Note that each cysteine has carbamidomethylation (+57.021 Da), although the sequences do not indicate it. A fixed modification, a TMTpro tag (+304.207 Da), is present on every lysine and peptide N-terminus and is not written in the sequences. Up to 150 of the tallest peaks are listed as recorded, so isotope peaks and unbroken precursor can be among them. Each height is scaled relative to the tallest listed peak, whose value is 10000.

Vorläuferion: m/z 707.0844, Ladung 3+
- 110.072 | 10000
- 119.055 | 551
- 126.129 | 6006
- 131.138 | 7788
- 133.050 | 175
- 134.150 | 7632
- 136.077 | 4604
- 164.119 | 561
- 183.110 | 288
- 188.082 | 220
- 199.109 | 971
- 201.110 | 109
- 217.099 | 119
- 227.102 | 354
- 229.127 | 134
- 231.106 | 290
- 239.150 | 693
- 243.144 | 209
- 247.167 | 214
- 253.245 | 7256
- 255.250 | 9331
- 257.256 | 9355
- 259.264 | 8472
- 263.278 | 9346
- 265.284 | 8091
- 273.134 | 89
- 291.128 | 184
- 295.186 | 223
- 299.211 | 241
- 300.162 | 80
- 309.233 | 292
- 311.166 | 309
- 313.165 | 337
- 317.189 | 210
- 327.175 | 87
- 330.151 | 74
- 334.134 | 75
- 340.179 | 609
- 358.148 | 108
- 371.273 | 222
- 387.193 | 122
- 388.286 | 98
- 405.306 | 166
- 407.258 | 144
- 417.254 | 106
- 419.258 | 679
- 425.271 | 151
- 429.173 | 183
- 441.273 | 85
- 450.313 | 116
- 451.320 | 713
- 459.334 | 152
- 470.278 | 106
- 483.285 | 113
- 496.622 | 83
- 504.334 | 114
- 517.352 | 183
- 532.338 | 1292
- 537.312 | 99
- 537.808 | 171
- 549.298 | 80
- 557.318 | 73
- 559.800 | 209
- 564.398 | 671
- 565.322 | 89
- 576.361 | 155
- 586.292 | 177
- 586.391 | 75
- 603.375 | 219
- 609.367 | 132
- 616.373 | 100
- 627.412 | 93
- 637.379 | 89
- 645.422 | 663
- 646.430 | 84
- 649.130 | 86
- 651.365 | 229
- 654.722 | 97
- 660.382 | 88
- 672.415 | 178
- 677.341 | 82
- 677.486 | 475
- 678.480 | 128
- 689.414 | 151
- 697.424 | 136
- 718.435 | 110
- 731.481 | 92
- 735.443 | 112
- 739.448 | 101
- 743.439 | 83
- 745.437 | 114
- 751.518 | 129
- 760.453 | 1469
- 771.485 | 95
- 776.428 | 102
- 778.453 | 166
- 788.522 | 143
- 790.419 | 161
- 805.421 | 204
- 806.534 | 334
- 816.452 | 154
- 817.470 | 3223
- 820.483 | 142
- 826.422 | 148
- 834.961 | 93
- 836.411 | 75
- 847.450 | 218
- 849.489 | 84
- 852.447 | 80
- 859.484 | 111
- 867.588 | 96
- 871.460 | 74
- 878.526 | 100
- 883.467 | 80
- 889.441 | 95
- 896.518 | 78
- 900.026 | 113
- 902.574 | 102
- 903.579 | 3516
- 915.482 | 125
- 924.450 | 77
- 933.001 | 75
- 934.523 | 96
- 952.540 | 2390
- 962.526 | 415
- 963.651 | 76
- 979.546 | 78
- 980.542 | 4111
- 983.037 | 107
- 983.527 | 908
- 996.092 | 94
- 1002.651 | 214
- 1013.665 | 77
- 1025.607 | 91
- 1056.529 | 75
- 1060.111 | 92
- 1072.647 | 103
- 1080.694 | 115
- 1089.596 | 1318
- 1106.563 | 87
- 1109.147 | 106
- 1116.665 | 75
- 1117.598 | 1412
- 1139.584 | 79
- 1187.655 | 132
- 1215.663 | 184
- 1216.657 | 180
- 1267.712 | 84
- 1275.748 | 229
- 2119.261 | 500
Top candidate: NLLDGYHVPELIK - 0.99
Modifications: only the fixed ones; Elemental formula: C86[13C]14H161N19[15N]4O26; Calculated mass: 2118.2334 Da; Mass error: -1.0 ppm; Backbone bonds with an ion: 12 of 12; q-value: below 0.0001; Precursor neutral mass: 2118.231 Da; Stretches of unproven order: none
Marked peaks:
| m/z | ion |
|---|---|
| 110.072 | immonium H |
| 131.138 | tag reporter |
| 134.150 | tag reporter |
| 126.129 | tag reporter |
| 136.077 | immonium Y |
| 980.542 | b6 |
| 903.579 | y5 |
| 817.470 | b5 |
| 952.540 | a6 |
| 760.453 | b4 |
| 1117.598 | b7 |
| 1089.596 | a7 |
| 532.338 | b2 |
| 451.320 | y1 |
| 419.258 | b1 |
| 564.398 | y2 |
| 645.422 | b3 |
| 677.486 | y3 |
| 962.526 | b6-H2O |
| 806.534 | y4 |
| 1002.651 | y6 |
| 788.522 | y4-H2O |
| 358.148 | int GYH |
| 834.961 | b12++ |
| 627.412 | b3-H2O |
| 646.430 | b3 M+1 |
| 743.439 | b4-NH3 |

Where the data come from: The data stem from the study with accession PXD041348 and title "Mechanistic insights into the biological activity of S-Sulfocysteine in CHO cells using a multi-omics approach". Sample organism: Cricetulus griseus. Recorded for this sample: run type: fraction series; strain: CHO-K1 GS; material: cells; extract: tryptic peptides, high pH reversed-phase fraction; fraction: fraction 4. The digesting enzyme was trypsin. Source instrument: timsTOF Pro.